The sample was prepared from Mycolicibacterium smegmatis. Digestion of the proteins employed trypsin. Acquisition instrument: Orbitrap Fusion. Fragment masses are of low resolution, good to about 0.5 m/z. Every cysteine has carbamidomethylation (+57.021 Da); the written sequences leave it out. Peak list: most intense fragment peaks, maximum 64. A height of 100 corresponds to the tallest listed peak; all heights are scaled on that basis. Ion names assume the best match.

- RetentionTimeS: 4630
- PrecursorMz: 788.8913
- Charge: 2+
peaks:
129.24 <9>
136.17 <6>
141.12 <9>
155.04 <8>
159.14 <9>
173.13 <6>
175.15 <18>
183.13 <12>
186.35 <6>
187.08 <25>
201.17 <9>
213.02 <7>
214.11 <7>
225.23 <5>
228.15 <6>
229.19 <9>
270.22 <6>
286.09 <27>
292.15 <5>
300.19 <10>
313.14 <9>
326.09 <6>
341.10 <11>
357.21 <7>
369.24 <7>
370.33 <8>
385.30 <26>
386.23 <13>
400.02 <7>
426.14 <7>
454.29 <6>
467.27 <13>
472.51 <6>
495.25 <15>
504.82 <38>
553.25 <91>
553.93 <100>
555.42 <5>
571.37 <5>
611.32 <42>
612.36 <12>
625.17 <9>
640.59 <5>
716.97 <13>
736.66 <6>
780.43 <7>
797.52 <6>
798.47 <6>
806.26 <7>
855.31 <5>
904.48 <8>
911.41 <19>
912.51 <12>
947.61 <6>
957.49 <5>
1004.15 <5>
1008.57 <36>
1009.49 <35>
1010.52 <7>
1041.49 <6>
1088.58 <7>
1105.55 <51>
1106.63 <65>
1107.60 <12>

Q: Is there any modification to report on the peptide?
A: No modifications to list.

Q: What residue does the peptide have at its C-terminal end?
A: Arginine (R)

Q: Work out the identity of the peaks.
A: y1 (175.15) | b2 (187.08) | y2-H2O (270.22) | b3 (300.19) | b4 (357.21) | y3 (385.30) | b5-H2O (454.29) | y9++ (504.82) | y10++ (553.25) | y5 (611.32) | y5 M+1 (612.36) | y6 (797.52) | y8 (911.41) | y8 M+1 (912.51) | y9 (1008.57) | y10-NH3 (1088.58) | y10 (1105.55)

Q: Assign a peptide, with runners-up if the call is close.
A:
1. GELGDPPGGWPEPLR, very strong

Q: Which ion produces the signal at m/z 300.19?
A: m/z 300.19 = b3; the first 3 residues (GEL), charge 1+.

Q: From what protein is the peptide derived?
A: Pyruvate carboxylase (pca, I7FNQ9), residues 923 to 937; the same sequence is also encoded elsewhere (other genes: 1).

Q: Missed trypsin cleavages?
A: No missed cleavages.

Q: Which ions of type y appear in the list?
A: y1, y3, y5, y6, y8, y9 and y10.